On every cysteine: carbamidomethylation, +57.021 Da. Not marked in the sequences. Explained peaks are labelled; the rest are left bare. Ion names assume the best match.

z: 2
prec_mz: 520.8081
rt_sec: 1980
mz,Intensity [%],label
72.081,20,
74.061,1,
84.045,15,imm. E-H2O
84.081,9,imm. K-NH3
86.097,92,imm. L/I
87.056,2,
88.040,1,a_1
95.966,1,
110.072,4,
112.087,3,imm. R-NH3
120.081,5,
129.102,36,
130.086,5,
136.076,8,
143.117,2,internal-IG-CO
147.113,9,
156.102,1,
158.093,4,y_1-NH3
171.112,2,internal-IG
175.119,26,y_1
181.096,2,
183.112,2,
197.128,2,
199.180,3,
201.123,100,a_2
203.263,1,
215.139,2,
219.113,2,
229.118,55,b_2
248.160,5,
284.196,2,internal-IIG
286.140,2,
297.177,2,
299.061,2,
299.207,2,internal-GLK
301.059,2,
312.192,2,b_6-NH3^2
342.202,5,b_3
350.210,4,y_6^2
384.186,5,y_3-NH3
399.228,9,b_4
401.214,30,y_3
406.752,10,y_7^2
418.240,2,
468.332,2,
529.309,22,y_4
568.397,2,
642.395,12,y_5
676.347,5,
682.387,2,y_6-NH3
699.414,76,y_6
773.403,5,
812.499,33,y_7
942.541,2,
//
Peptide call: DIIGLKPER
Estimated confidence: firm, 99%
Other candidates: n/a
Modifications: none
Calculated mass: 1039.6026 Da
Mass error: -0.9 ppm
Matched intensity: 79%
Bond coverage: 6 of 8
From protein: Alanine--tRNA ligase (alaS, A0AAD3X4U3)
Location: 141-149
Neutral mass: 1039.602 Da
Residues the ladder does not order: D1-I2, P7-E8

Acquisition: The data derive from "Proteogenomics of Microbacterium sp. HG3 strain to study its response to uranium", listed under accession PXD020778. In terms of species, the sample is from Microbacterium sp. Protein cleavage by trypsin. These spectra were measured on Q Exactive HF.